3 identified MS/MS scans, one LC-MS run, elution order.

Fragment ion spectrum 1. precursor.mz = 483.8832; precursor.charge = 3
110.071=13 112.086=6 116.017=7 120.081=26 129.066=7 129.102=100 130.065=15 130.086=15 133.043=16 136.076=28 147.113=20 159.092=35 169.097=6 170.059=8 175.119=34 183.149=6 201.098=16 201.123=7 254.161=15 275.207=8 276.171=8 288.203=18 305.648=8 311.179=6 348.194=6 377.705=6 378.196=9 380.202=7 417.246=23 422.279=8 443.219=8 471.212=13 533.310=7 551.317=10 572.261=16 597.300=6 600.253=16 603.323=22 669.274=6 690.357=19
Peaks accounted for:
m/z 175.119: y1
m/z 288.203: y2
m/z 417.246: y3
m/z 603.323: y4
m/z 690.357: y5
m/z 254.161: b2
m/z 311.179: b3
m/z 471.212: b4
m/z 600.253: b5
m/z 443.219: a4
m/z 572.261: a5
m/z 112.086: imm R-NH3
m/z 133.043: imm C(cam)
m/z 159.092: imm W
Sequence: RPGC(cam)EC(cam)SWELR - firm, 99%
Matched intensity: 41%
Backbone bonds with an ion: 9 of 10
Precursor neutral mass: 1448.628 Da

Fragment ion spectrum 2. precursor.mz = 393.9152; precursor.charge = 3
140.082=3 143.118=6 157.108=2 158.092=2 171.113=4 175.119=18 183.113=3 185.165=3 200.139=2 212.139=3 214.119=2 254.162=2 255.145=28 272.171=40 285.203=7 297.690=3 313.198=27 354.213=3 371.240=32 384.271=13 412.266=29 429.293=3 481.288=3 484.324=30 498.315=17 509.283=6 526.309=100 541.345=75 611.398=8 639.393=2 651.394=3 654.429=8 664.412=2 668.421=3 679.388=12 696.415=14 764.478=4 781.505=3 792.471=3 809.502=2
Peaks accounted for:
m/z 175.119: y1
m/z 272.171: y2
m/z 371.240: y3
m/z 484.324: y4
m/z 541.345: y5
m/z 654.429: y6
m/z 313.198: b3
m/z 412.266: b4
m/z 526.309: b5
m/z 639.393: b6
m/z 696.415: b7
m/z 809.502: b8
m/z 157.108: y1-H2O
m/z 158.092: y1-NH3
m/z 254.162: y2-H2O
m/z 255.145: y2-NH3
m/z 354.213: y3-NH3
m/z 509.283: b5-NH3
m/z 679.388: b7-NH3
m/z 792.471: b8-NH3
m/z 285.203: a3
m/z 384.271: a4
m/z 498.315: a5
m/z 611.398: a6
m/z 668.421: a7
m/z 781.505: a8
m/z 143.118: internal LG-CO
m/z 171.113: internal LG
m/z 214.119: internal VN
Sequence: RGVVNLGLVPR - firm, 99%
Matched intensity: 94%
Backbone bonds with an ion: 8 of 10
Precursor neutral mass: 1178.724 Da

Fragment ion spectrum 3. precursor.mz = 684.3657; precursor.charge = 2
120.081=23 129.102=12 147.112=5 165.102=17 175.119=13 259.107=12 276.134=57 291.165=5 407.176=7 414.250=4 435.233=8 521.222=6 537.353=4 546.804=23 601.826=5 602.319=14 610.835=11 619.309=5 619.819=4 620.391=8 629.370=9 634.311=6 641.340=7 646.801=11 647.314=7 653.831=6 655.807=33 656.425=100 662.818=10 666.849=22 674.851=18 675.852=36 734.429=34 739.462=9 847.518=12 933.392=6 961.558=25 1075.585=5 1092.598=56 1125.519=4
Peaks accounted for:
m/z 175.119: y1
m/z 620.391: y5
m/z 734.429: y6
m/z 847.518: y7
m/z 961.558: y8
m/z 1092.598: y9
m/z 546.804: y9 2+
m/z 610.835: y10 2+
m/z 276.134: b2
m/z 407.176: b3
m/z 521.222: b4
m/z 634.311: b5
m/z 1075.585: y9-NH3
m/z 602.319: y10-NH3 2+
m/z 259.107: b2-NH3
m/z 675.852: parent-NH3 2+
m/z 120.081: imm F
Sequence: FQMNINGFLKR - firm, 99%
Matched intensity: 53%
Backbone bonds with an ion: 7 of 10
Precursor neutral mass: 1366.717 Da

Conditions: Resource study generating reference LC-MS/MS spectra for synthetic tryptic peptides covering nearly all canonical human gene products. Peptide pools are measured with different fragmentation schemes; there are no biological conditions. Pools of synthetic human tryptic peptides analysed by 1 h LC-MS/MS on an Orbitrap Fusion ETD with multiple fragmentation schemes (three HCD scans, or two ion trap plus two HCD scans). Experimental condition: run type: standard. Fragmentation: HCD. Source: synthetic peptides.